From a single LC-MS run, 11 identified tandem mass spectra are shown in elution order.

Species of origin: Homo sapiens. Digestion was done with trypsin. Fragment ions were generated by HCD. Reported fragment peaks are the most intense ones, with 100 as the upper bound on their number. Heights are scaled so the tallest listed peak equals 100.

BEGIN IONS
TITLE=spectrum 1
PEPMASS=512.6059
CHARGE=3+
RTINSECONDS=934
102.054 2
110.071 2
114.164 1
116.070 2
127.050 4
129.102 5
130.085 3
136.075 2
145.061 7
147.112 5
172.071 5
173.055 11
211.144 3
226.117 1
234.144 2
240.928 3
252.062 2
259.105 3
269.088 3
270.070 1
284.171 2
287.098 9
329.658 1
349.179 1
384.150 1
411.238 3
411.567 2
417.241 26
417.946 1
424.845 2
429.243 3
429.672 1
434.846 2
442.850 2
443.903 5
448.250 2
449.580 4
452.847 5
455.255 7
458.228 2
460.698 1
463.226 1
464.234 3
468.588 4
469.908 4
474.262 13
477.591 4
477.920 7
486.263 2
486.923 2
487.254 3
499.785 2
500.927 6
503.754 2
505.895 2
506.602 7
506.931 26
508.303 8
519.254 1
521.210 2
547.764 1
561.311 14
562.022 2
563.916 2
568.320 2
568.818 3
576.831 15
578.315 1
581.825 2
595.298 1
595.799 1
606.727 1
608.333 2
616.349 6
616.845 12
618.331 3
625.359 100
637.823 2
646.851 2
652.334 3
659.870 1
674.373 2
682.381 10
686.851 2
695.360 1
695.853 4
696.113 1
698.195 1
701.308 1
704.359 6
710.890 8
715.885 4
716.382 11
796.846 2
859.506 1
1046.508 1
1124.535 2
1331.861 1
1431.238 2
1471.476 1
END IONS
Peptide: N(+0.98)GNPHRENLRISK
ID confidence: firm
Interpreted peaks:
| m/z | ion |
|---|---|
| 625.359 | y10(2+) |
| 417.241 | y10(3+) |
| 506.931 | prec-17(3+) |
| 576.831 | y9(2+) |
| 474.262 | y12(3+) |
| 616.845 | y10-17(2+) |
| 173.055 | b2 |
| 682.381 | y11(2+) |
| 287.098 | b3 |
| 508.303 | y8(2+) |
| 710.890 | y12(2+) |
| 506.602 | prec-18(3+) |
| 145.061 | a2 |
| 455.255 | y11(3+) |
| 616.349 | y10-18(2+) |
| 129.102 | y1-18 |
| 147.112 | y1 |
| 172.071 | int GN |
| 269.088 | b3-18 |
| 130.085 | y1-17 |
| 568.818 | y9-17(2+) M+1 |
| 259.105 | a3 |
| 568.320 | y9-17(2+) |
| 234.144 | y2 |
| 521.210 | b5 |
| 102.054 | immonium E |
| 110.071 | immonium H |
| 499.785 | y8-17(2+) |
| 595.799 | b10(2+) M+1 |
| 695.360 | b12(2+) |
| 384.150 | b4 |
| 460.698 | b8(2+) |
| 859.506 | y7 |
| 270.070 | b3-17 |
| 595.298 | b10(2+) |

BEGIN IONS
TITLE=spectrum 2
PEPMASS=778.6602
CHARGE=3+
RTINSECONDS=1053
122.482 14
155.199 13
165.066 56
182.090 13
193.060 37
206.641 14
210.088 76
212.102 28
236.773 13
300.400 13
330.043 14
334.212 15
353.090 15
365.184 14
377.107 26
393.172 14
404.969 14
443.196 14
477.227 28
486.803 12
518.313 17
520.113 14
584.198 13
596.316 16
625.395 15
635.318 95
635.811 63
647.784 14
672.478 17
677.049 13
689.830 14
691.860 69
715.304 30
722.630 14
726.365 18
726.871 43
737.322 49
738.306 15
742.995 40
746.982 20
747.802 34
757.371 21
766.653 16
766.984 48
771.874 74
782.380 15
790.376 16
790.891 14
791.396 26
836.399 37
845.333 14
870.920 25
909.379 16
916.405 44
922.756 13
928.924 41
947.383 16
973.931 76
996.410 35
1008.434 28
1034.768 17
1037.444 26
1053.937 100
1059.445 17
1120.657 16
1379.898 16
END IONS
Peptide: (+42.01)-QGC(+57.02)DC(+57.02)EC(+57.02)LGGGRISHQSQDK
ID confidence: good
Interpreted peaks:
| m/z | ion |
|---|---|
| 1053.937 | y18(2+) |
| 635.318 | y12(2+) |
| 210.088 | b2-18 |
| 973.931 | y17(2+) |
| 771.874 | y14(2+) |
| 691.860 | y13(2+) |
| 916.405 | y16(2+) |
| 836.399 | y15(2+) |
| 477.227 | y4 |

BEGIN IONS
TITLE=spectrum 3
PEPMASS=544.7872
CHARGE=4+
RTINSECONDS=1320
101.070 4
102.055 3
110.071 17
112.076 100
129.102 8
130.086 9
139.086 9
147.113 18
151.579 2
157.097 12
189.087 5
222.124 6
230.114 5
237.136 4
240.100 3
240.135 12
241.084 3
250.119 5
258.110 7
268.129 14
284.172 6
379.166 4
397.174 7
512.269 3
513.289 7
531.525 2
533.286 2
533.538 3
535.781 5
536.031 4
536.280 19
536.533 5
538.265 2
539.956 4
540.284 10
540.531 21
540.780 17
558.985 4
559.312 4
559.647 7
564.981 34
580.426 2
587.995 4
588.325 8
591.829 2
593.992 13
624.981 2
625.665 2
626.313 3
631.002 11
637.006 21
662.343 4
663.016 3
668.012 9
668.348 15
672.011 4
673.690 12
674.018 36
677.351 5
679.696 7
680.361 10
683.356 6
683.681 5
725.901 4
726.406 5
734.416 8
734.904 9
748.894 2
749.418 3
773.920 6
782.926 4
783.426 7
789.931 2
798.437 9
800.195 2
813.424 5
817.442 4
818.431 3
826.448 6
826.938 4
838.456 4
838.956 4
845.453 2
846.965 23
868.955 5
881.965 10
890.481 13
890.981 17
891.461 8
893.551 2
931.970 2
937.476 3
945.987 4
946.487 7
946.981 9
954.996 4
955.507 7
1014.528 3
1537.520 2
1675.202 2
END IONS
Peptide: (+42.01)-PQESPGAPSRTYNRVPLHK
ID confidence: good
Interpreted peaks:
| m/z | ion |
|---|---|
| 112.076 | a1 |
| 564.981 | y15(3+) |
| 846.965 | y15(2+) |
| 540.531 | prec-17(4+) |
| 637.006 | y17(3+) |
| 147.113 | y1 |
| 540.780 | prec-17(4+) M+1 |
| 110.071 | immonium H |
| 890.981 | y16(2+) M+1 |
| 268.129 | b2 |
| 890.481 | y16(2+) |
| 593.992 | y16(3+) |
| 240.135 | a2 |
| 540.284 | prec-18(4+) |
| 881.965 | y16-17(2+) |
| 798.437 | y14(2+) |
| 946.981 | b17(2+) |
| 130.086 | y1-17 |
| 129.102 | y1-18 |
| 734.416 | y12(2+) |
| 679.696 | y18(3+) |
| 258.110 | int QE |
| 946.487 | y17-17(2+) |
| 397.174 | b3 |
| 284.172 | y2 |
| 230.114 | int QE-28 |
| 726.406 | y12-17(2+) M+1 |
| 677.351 | b18(3+) |
| 250.119 | b2-18 |
| 838.956 | y15-17(2+) M+1 |
| 954.996 | y17(2+) |
| 945.987 | y17-18(2+) |
| 725.901 | y12-17(2+) |
| 101.070 | immonium Q |
| 379.166 | b3-18 |
| 838.456 | y15-17(2+) |
| 240.100 | int QE-18 |
| 102.055 | immonium E |
| 789.931 | y14-17(2+) |
| 533.286 | int YNRV |

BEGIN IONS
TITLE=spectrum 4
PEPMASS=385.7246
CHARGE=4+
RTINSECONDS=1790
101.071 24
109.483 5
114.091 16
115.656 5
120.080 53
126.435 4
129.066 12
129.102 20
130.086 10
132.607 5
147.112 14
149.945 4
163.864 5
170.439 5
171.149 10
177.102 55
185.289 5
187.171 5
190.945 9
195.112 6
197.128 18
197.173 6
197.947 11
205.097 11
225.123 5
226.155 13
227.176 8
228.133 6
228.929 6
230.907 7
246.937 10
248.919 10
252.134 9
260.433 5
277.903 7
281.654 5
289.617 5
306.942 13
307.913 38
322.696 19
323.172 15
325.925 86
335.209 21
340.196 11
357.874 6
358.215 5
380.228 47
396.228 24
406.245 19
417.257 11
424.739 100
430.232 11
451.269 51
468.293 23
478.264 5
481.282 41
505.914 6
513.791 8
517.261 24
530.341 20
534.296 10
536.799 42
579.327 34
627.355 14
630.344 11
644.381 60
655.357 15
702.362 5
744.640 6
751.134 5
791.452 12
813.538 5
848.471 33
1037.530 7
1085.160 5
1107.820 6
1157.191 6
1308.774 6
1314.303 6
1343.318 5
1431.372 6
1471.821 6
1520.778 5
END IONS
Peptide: KPPGAQLGFNIRGGK
ID confidence: firm
Interpreted peaks:
| m/z | ion |
|---|---|
| 424.739 | y8(2+) |
| 644.381 | y6 |
| 177.102 | int GF-28 |
| 120.080 | immonium F |
| 451.269 | b5 |
| 380.228 | b4 |
| 536.799 | y10-17(2+) |
| 481.282 | y9(2+) |
| 579.327 | b6 |
| 848.471 | y8 |
| 396.228 | y7(2+) |
| 101.071 | immonium Q |
| 530.341 | y5 |
| 129.102 | y1-18 |
| 322.696 | y6(2+) |
| 323.172 | int PPGA |
| 147.112 | y1 |
| 627.355 | y6-17 |
| 226.155 | b2 |
| 129.066 | int GA |
| 791.452 | y7 |
| 417.257 | y4 |
| 205.097 | int GF |
| 130.086 | y1-17 |
| 252.134 | int PPG |
| 228.133 | int NI |
| 195.112 | int PP |
| 281.654 | b6-17(2+) |

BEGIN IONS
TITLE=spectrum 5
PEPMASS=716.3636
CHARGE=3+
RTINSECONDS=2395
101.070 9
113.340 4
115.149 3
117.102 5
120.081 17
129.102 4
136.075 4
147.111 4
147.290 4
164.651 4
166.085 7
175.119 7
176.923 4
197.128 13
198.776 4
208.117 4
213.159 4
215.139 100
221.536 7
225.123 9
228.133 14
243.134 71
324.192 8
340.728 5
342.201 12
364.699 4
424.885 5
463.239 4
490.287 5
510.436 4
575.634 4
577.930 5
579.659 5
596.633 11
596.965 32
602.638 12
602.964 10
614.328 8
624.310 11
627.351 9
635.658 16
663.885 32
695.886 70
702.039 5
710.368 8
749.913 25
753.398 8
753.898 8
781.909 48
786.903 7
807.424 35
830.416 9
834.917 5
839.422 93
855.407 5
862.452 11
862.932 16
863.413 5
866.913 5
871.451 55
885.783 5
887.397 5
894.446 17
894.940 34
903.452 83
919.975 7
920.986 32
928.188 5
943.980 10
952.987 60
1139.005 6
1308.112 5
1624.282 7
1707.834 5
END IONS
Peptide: EIVQDGDHM(+15.99)IIRTLSTFR
ID confidence: firm
Interpreted peaks:
| m/z | ion |
|---|---|
| 215.139 | a2 |
| 839.422 | y14(2+) |
| 903.452 | y15(2+) |
| 243.134 | b2 |
| 695.886 | y11(2+) |
| 952.987 | y16(2+) |
| 871.451 | y15-64(2+) |
| 781.909 | y13(2+) |
| 807.424 | y14-64(2+) |
| 894.940 | y15-17(2+) |
| 663.885 | y11-64(2+) |
| 920.986 | y16-64(2+) |
| 749.913 | y13-64(2+) |
| 894.446 | y15-18(2+) |
| 120.081 | immonium F |
| 862.932 | b15(2+) |
| 635.658 | y16(3+) |
| 228.133 | int VQ |
| 602.638 | y15(3+) |
| 342.201 | b3 |
| 943.980 | y16-18(2+) |
| 830.416 | y14-18(2+) |
| 225.123 | b2-18 |
| 101.070 | immonium Q |
| 627.351 | y10(2+) |
| 324.192 | b3-18 |
| 753.898 | y12(2+) M+1 |
| 753.398 | y12(2+) |
| 710.368 | prec-18(3+) |
| 175.119 | y1 |
| 1707.834 | b15-17 |
| 213.159 | int IV |

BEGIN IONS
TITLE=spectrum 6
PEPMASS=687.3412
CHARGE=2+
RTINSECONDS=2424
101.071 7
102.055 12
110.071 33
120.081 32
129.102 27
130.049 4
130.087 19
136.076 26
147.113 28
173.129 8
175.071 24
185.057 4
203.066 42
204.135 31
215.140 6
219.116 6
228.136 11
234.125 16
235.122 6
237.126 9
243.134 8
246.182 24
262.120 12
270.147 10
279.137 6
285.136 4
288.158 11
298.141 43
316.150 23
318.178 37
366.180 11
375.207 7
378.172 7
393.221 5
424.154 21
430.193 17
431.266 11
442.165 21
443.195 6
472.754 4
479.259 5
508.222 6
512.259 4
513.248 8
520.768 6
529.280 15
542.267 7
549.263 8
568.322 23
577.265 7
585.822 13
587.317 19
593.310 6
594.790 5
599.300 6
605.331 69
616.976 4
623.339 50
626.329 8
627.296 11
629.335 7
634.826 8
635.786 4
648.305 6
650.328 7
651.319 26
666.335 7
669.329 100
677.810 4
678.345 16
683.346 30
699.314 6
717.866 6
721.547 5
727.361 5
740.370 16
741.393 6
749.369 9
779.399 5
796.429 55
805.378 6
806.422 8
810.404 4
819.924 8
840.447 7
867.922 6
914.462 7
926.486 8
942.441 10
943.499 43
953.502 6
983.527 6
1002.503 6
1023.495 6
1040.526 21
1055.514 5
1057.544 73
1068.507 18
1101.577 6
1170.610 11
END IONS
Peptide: DSINFLDHINGK via the M+1 peak
ID confidence: good
Interpreted peaks:
| m/z | ion |
|---|---|
| 1057.544 | y9 |
| 796.429 | y7 |
| 298.141 | b3-18 |
| 943.499 | y8 |
| 203.066 | b2 |
| 318.178 | y3 |
| 110.071 | immonium H |
| 120.081 | immonium F |
| 204.135 | y2 |
| 683.346 | y6 |
| 147.113 | y1 |
| 129.102 | y1-18 |
| 175.071 | a2 |
| 316.150 | b3 |
| 568.322 | y5 |
| 1040.526 | y9-17 |
| 130.087 | y1-17 |
| 430.193 | b4 |
| 678.345 | prec-17(2+) |
| 234.125 | int NF-28 |
| 529.280 | y9(2+) |
| 585.822 | y10(2+) |
| 262.120 | int NF |
| 431.266 | y4 |
| 366.180 | int LDH |
| 1170.610 | y10 |
| 228.136 | int IN |
| 288.158 | a3 |
| 942.441 | b8 |
| 513.248 | int FLDH |
| 926.486 | y8-17 |
| 577.265 | b5 |
| 375.207 | int INF |
| 629.335 | y11(2+) |
| 520.768 | y9-17(2+) |
| 805.378 | b7 |
| 479.259 | int LDHI |
| 1055.514 | b9 |
| 779.399 | y7-17 |
| 185.057 | b2-18 |

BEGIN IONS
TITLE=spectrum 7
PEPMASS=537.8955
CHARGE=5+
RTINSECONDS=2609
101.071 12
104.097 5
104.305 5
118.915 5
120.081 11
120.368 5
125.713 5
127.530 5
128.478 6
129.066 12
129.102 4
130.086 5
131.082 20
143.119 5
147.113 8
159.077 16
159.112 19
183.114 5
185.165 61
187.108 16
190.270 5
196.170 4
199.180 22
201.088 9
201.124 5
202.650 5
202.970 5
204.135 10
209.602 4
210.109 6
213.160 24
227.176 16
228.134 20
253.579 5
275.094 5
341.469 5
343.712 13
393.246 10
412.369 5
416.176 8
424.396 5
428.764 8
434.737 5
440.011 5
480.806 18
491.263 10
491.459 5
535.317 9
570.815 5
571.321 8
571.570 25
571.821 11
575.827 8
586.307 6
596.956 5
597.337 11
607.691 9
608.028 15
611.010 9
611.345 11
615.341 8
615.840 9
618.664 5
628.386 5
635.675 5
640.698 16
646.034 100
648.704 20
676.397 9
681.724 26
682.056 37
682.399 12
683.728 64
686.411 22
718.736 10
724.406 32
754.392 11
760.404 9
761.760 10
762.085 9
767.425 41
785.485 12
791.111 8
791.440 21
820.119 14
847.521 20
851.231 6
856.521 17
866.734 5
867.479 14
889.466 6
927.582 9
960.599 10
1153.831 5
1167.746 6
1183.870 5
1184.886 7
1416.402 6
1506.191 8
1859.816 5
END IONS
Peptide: GAVSAEQVIAGFNRLRQEQRGLASK
ID confidence: good
Interpreted peaks:
| m/z | ion |
|---|---|
| 767.425 | y20(3+) |
| 682.056 | y18(3+) M+1 |
| 724.406 | y19(3+) |
| 681.724 | y18(3+) |
| 791.440 | y21(3+) M+1 |
| 648.704 | y17(3+) |
| 228.134 | b3 |
| 820.119 | y22(3+) |
| 101.071 | a2 |
| 129.066 | b2 |
| 611.345 | y16(3+) M+1 |
| 120.081 | immonium F |
| 611.010 | y16(3+) |
| 791.111 | y21(3+) |
| 147.113 | y1 |
| 201.124 | y4-17(2+) |
| 130.086 | y1-17 |
| 129.102 | y1-18 |

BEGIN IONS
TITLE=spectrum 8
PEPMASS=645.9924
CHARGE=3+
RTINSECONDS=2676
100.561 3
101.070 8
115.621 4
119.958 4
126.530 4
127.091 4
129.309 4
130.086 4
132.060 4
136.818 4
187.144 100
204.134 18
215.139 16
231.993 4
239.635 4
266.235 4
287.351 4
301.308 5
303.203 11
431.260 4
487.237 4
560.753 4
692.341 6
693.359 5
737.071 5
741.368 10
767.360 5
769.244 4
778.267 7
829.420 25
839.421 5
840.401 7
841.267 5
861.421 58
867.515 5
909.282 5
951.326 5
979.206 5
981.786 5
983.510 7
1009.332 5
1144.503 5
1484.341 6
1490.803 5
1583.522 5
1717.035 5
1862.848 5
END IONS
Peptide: TLSTFRNYIM(+15.99)DFQVGK
ID confidence: good
Interpreted peaks:
| m/z | ion |
|---|---|
| 187.144 | a2 |
| 861.421 | y14(2+) |
| 829.420 | y14-64(2+) |
| 204.134 | y2 |
| 215.139 | b2 |
| 303.203 | y3 |
| 101.070 | immonium Q |
| 840.401 | y7 |
| 693.359 | y6 |
| 130.086 | y1-17 |
| 431.260 | y4 |

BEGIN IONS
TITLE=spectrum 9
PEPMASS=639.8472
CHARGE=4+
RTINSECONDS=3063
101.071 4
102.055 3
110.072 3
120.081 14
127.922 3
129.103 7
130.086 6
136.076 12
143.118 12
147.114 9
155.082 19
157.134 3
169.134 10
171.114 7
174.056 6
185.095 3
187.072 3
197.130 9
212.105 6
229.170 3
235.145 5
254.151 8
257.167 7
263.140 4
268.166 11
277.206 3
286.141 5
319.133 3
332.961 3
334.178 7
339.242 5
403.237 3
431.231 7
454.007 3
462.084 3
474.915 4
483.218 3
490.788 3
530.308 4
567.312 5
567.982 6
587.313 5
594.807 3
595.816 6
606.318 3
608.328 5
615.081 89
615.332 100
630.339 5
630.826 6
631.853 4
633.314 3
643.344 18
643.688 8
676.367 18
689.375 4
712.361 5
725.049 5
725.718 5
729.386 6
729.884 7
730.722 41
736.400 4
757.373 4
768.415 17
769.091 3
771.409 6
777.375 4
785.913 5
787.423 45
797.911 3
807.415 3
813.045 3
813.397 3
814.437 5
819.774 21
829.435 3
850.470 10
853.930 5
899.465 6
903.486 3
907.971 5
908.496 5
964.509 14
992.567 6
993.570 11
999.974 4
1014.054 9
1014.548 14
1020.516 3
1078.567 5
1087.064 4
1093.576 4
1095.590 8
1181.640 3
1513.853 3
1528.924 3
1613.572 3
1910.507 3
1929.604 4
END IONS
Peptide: VPGLYVIDSIVRQSRHQFGQEK
ID confidence: good
Interpreted peaks:
| m/z | ion |
|---|---|
| 615.332 | y21(4+) M+1 |
| 615.081 | y21(4+) |
| 787.423 | y20(3+) |
| 730.722 | y18(3+) |
| 819.774 | y21(3+) |
| 676.367 | y17(3+) |
| 643.344 | y16(3+) |
| 768.415 | y19(3+) |
| 120.081 | immonium F |
| 964.509 | y16(2+) |
| 1014.548 | y17(2+) M+1 |
| 136.076 | immonium Y |
| 268.166 | int PGL |
| 169.134 | a2 |
| 147.114 | y1 |
| 1014.054 | y17(2+) |
| 197.130 | b2 |
| 254.151 | b3 |
| 1095.590 | y18(2+) |
| 334.178 | int GLY |
| 129.103 | y1-18 |
| 431.231 | int PGLY |
| 899.465 | y15-17(2+) |
| 130.086 | y1-17 |
| 567.312 | y14(3+) |
| 907.971 | y15(2+) |
| 101.071 | immonium Q |
| 1087.064 | y18-17(2+) |
| 110.072 | immonium H |
| 102.055 | immonium E |

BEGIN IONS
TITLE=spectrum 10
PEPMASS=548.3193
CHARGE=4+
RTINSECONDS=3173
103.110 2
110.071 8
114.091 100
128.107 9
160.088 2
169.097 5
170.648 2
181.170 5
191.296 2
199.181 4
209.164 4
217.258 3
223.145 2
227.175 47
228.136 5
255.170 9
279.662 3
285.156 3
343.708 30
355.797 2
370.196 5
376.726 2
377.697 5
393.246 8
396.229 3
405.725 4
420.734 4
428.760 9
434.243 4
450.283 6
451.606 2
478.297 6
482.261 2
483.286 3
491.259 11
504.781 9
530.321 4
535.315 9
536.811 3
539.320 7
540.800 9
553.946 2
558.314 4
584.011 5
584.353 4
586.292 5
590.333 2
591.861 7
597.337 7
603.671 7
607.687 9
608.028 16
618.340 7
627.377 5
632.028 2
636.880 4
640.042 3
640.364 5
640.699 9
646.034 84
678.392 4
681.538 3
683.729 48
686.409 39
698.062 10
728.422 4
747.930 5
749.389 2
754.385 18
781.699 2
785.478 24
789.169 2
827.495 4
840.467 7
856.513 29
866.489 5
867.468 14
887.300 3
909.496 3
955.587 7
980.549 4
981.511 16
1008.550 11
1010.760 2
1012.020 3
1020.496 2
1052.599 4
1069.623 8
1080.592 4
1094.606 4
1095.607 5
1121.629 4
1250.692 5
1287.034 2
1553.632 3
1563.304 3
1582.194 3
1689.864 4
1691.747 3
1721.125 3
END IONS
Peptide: (+42.01)-VLDAVRGSPAINVAVHVFRK
ID confidence: firm
Interpreted peaks:
| m/z | ion |
|---|---|
| 114.091 | a1 |
| 646.034 | y18(3+) |
| 683.729 | y19(3+) |
| 227.175 | a2 |
| 686.409 | y5 |
| 343.708 | y5(2+) |
| 856.513 | y7 |
| 785.478 | y6 |
| 1008.550 | b10 |
| 535.315 | y9(2+) |
| 607.687 | y17(3+) |
| 428.760 | y7(2+) |
| 255.170 | b2 |
| 504.781 | b10(2+) |
| 110.071 | immonium H |
| 1069.623 | y9 |
| 393.246 | y6(2+) |
| 591.861 | y10(2+) |
| 955.587 | y8 |
| 840.467 | b8 |
| 618.340 | b12(2+) |
| 478.297 | y8(2+) |
| 450.283 | y3 |
| 370.196 | b3 |
| 747.930 | y14(2+) |
| 228.136 | int IN |
| 627.377 | y11(2+) |
| 584.011 | y16(3+) |
| 169.097 | int PA |
| 678.392 | b6-18 |
| 420.734 | b8(2+) |
| 1121.629 | b11 |
| 1052.599 | y9-17 |
| 980.549 | a10 |
| 285.156 | int NVA |

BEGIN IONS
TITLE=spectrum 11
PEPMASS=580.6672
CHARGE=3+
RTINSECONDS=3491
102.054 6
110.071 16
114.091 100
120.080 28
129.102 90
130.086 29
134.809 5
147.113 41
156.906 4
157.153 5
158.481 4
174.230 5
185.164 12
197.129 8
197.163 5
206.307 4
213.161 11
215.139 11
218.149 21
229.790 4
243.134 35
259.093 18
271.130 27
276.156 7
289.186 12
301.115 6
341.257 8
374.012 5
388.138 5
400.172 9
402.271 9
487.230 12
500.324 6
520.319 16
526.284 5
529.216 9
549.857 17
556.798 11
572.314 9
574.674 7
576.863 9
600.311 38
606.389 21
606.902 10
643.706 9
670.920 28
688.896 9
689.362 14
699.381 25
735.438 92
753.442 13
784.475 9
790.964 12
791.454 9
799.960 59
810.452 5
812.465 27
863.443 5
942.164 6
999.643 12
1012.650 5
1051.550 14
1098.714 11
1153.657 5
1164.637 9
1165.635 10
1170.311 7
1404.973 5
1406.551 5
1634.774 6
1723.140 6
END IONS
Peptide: (+42.01)-VEEEIVTLRQVLAAK
ID confidence: firm
Interpreted peaks:
| m/z | ion |
|---|---|
| 114.091 | a1 |
| 735.438 | y13(2+) |
| 129.102 | y1-18 |
| 799.960 | y14(2+) |
| 147.113 | y1 |
| 243.134 | a2 |
| 130.086 | y1-17 |
| 670.920 | y12(2+) |
| 271.130 | b2 |
| 218.149 | y2 |
| 606.389 | y11(2+) |
| 259.093 | int EE |
| 549.857 | y10(2+) |
| 999.643 | y9 |
| 289.186 | y3 |
| 790.964 | y14-18(2+) |
| 185.164 | int IV-28 |
| 213.161 | int IV |
| 215.139 | int TL |
| 1098.714 | y10 |
| 402.271 | y4 |
| 400.172 | b3 |
| 529.216 | b4 |
| 791.454 | y14-17(2+) |
| 197.129 | int TL-18 |
| 574.674 | prec-18(3+) |
| 102.054 | immonium E |
| 500.324 | y9(2+) |
| 388.138 | int EEE |